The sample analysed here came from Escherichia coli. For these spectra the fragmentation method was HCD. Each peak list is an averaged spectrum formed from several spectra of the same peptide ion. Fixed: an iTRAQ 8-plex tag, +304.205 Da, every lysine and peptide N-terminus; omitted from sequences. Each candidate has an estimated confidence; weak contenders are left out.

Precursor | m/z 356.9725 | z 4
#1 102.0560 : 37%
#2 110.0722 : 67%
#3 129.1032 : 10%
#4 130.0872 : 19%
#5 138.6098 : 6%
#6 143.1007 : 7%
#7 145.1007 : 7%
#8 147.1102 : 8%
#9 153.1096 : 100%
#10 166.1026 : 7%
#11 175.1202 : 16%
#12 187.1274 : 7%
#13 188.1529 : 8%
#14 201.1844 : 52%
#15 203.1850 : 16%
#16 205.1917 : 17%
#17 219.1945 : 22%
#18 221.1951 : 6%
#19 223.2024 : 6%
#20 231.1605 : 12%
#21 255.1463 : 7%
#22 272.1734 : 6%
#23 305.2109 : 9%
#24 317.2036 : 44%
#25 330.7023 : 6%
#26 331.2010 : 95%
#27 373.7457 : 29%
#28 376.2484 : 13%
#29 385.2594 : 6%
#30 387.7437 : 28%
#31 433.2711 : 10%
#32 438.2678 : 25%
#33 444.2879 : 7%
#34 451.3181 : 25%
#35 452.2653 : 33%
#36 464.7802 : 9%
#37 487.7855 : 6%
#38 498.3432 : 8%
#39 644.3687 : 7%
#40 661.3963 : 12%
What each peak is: immonium E (102.0560), b1++ (231.1605), tag ion (305.2109), b3++ (331.2010), b4++ (387.7437), y1+ (451.3181), b5++ (452.2653), b6++ (487.7855), b3-NH3+ (644.3687), b3+ (661.3963)
Candidate peptides:
1. RAELEAK | 0.99
Modified residues: only the fixed ones
Elemental formula: C48[13C]14H109N17[15N]2O18
Backbone bonds with an ion: 5 of 6
Protein match: Large ribosomal subunit protein bL9 (rplI, P0A7R1)